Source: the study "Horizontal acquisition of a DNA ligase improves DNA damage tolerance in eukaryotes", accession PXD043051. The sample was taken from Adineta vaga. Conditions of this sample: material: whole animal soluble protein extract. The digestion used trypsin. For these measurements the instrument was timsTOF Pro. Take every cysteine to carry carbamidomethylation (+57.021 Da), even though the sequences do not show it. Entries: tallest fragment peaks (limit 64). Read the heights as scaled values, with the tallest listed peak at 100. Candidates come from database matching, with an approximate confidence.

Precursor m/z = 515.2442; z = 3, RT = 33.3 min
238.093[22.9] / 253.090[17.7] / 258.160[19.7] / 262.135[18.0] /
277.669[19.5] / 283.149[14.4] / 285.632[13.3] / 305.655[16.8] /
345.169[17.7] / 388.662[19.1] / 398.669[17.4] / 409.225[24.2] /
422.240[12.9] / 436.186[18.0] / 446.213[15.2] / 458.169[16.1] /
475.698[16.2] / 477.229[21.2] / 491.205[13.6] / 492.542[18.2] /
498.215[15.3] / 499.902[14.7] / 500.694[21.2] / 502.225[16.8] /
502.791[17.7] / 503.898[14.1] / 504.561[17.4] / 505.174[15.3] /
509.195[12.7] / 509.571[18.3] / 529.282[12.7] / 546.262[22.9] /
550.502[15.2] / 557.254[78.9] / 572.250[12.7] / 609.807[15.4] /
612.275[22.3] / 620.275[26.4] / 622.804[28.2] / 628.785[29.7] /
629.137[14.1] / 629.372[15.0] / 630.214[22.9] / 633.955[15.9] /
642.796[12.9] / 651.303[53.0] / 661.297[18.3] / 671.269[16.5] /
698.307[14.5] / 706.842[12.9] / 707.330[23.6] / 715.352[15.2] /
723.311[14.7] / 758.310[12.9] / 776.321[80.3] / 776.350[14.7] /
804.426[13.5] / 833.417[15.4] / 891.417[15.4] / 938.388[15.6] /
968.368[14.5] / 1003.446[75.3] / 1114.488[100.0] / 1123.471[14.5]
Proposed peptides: {"NQGLQNIDDHFDK": "99%"}
Elemental formula: C65H98N20O24; Matched intensity: 43%; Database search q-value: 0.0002; Neutral mass: 1542.711 Da; Order not fixed by the main ion series: L4-Q5, N6-I7, H10-F11, D12-K13
Ions assigned: 262.135 (y2), 546.262 (y4), 661.297 (y5), 776.321 (y6), 388.662 (y6^2+), 1003.446 (y8), 502.225 (y8^2+), 622.804 (y10^2+), 651.303 (y11^2+), 715.352 (y12^2+), 477.229 (y12^3+), 758.310 (y6-H2O), 1114.488 (y9-NH3), 557.254 (y9-H2O^2+), 642.796 (y11-NH3^2+), 509.571 (prec-NH3^3+), 253.090 (int(DH))